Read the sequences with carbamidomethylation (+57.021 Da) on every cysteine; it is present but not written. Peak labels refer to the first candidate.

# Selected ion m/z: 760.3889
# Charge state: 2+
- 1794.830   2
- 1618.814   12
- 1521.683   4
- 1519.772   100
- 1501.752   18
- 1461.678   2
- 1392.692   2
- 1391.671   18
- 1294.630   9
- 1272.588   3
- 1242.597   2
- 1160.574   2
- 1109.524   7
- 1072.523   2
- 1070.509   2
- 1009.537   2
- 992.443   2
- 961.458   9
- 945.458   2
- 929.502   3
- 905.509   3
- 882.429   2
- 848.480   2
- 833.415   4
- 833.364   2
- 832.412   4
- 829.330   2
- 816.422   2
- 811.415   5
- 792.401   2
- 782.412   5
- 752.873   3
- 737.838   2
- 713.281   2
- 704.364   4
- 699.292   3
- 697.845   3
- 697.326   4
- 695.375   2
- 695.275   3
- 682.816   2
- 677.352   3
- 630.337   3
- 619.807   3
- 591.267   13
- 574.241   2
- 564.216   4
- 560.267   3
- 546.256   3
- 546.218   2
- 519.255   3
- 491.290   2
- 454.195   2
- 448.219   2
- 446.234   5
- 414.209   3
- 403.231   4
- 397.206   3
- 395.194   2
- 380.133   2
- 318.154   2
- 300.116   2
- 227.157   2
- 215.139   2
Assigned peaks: b4 at 446.234; int. PGYLE at 560.267; y5-NH3 at 574.241; y5 at 591.267; y6 at 704.364; b7 at 816.422; y7 at 832.412; y7 isotope at 833.415; b8 at 929.502; y8 at 961.458; b9-NH3 at 1009.537; y11 at 1294.630; y12 at 1391.671; p at 1519.772
Likeliest peptide: KPGYLEQLPGMMR
ID confidence: 0.99
Other possibilities: n/a
Elemental formula: C67H110N18O18S2
Theoretical neutral mass: 1518.7687 Da
Explained intensity: 53%
Bond coverage: 7 of 12
Measured neutral mass: 1518.763 Da
Stretches of unproven order: G3-Y4, P9-R13

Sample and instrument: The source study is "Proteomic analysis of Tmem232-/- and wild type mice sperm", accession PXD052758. The sample under study is from Mus musculus. Protease used: trypsin. Data acquired on timsTOF Pro. Fragment m/z values are singly charged equivalents where a charge could be assigned, and as recorded otherwise.